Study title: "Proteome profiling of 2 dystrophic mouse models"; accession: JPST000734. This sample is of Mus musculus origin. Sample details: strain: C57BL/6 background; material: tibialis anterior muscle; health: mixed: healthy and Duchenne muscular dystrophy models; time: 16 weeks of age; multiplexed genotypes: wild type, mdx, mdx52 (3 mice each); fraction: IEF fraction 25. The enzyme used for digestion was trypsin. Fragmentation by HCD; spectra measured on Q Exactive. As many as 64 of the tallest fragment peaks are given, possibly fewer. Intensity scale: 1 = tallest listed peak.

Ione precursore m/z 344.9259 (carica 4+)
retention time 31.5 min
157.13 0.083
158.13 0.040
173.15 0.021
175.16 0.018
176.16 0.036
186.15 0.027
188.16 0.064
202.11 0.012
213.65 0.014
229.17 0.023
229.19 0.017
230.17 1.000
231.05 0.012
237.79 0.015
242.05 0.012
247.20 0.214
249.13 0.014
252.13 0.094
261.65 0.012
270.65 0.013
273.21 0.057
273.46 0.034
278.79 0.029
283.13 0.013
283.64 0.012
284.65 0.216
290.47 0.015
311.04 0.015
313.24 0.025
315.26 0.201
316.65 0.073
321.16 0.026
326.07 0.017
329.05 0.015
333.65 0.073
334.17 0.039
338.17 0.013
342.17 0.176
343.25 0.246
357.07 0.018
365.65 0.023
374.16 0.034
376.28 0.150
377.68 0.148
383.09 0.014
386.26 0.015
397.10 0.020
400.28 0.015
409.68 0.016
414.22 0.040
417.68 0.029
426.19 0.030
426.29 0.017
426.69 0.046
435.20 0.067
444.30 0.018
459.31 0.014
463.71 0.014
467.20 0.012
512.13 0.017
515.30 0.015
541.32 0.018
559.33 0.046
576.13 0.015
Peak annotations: 376.28 y1 | 374.16 y4++ | 409.68 y5++ | 467.20 y6++ | 343.25 b1 | 444.30 b2 | 559.33 b3 | 459.31 y2-CH4SO | 342.17 y4-CH4SO++ | 365.65 y4-NH3++ | 377.68 y5-CH4SO++ | 435.20 y6-CH4SO++ | 426.29 b2-H2O | 541.32 b3-H2O | 315.26 a1 | 230.17 tag ion
Match: [+229.1629]-LTDADAM[+15.9949]K[+229.1629] and a calcium ion in place of two protons (+37.947 Da), position not fixed by the fragments
How sure: high
Also possible: none
Protein: ATP synthase F(1) complex subunit alpha, mitochondrial (Atp5f1a, Q03265) | Position in protein: 263-270 | Protein's organism: Mus musculus | Neutral mass: 1375.674 Da